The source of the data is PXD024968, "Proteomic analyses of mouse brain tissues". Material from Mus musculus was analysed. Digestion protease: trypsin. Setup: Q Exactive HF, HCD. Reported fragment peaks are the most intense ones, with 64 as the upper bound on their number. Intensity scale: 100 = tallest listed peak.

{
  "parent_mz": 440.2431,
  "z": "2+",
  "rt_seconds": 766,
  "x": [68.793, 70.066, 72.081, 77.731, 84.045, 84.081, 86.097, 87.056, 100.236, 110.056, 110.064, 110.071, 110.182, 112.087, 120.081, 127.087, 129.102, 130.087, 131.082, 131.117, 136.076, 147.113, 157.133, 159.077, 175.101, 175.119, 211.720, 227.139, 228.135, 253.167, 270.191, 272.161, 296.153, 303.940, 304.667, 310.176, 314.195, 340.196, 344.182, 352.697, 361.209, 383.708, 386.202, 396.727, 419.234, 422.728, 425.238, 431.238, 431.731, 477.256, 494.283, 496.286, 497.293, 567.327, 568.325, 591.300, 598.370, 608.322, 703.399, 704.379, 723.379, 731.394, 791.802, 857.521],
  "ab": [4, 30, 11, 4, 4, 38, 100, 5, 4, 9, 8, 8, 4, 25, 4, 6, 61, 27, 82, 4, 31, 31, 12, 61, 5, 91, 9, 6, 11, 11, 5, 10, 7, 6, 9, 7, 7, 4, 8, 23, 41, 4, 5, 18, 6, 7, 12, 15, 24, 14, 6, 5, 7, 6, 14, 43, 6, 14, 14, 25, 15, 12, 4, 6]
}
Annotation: 86.10 = immonium L/I, 175.12 = y1, 131.08 = a2, 159.08 = b2, 591.30 = y4-17, 361.21 = y5^2, 136.08 = immonium Y, 112.09 = immonium R-17, 704.38 = y5-17, 431.73 = precursor-17^2, 352.70 = y5-17^2, 396.73 = y6^2, 431.24 = precursor-18^2, 608.32 = y4, 477.26 = y3-17, 228.14 = int. LN, 272.16 = b3, 304.67 = y4^2, 344.18 = b6-18^2, 314.20 = y2-17, 296.15 = y4-17^2, 494.28 = y3, 386.20 = b4, 87.06 = immonium N
Possible peptides:
#1 SALNYRR, high
PTMs: none
Monoisotopic mass: 878.4722 Da
Bond coverage: 5 of 6
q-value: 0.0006
Protein: Nebulin (Neb, A0A571BF58)
Location: 5253-5259
Observed mass: 878.472 Da
Residues the ladder does not order: Y5-R6